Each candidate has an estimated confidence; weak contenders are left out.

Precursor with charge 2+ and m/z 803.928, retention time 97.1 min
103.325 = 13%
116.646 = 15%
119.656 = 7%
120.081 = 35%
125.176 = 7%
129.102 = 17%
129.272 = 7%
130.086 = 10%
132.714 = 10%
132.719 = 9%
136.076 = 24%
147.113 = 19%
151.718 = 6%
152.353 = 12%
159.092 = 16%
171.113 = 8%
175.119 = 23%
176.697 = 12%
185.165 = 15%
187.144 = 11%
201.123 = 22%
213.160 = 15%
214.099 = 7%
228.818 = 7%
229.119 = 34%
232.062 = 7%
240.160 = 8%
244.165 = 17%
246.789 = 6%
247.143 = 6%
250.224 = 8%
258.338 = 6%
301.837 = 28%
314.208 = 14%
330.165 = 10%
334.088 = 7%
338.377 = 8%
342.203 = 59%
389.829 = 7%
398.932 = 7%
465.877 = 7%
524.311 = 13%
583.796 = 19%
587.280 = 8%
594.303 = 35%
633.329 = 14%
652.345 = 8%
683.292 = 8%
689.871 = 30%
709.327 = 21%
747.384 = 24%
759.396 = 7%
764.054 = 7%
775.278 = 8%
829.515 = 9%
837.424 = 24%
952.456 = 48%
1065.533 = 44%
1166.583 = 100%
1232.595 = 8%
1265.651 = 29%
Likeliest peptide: LDLVTIDKDFGGWK (0.99)
Modifications: none
Elemental formula: C75H115N17O22
Calculated mass: 1605.8403 Da
Share of listed intensity explained: 65%
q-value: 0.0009
Observed mass: 1605.841 Da
Annotated peaks:
103.325 = 13% [?]
116.646 = 15% [?]
119.656 = 7% [?]
120.081 = 35% [imm. F]
125.176 = 7% [?]
129.102 = 17% [y1-H2O]
129.272 = 7% [?]
130.086 = 10% [y1-NH3]
132.714 = 10% [?]
132.719 = 9% [?]
136.076 = 24% [?]
147.113 = 19% [y1]
151.718 = 6% [?]
152.353 = 12% [?]
159.092 = 16% [imm. W]
171.113 = 8% [?]
175.119 = 23% [?]
176.697 = 12% [?]
185.165 = 15% [int LV-CO]
187.144 = 11% [?]
201.123 = 22% [a2]
213.160 = 15% [int LV]
214.099 = 7% [?]
228.818 = 7% [?]
229.119 = 34% [b2]
232.062 = 7% [?]
240.160 = 8% [?]
244.165 = 17% [?]
246.789 = 6% [?]
247.143 = 6% [?]
250.224 = 8% [?]
258.338 = 6% [?]
301.837 = 28% [?]
314.208 = 14% [a3]
330.165 = 10% [int TID]
334.088 = 7% [?]
338.377 = 8% [?]
342.203 = 59% [b3]
389.829 = 7% [?]
398.932 = 7% [?]
465.877 = 7% [?]
524.311 = 13% [b5-H2O]
583.796 = 19% [y10 2+]
587.280 = 8% [?]
594.303 = 35% [y5]
633.329 = 14% [y11 2+]
652.345 = 8% [?]
683.292 = 8% [?]
689.871 = 30% [y12 2+]
709.327 = 21% [y6]
747.384 = 24% [y13 2+]
759.396 = 7% [?]
764.054 = 7% [?]
775.278 = 8% [?]
829.515 = 9% [?]
837.424 = 24% [y7]
952.456 = 48% [y8]
1065.533 = 44% [y9]
1166.583 = 100% [y10]
1232.595 = 8% [?]
1265.651 = 29% [y11]

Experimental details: The digestion used trypsin. Source instrument: Q Exactive HF.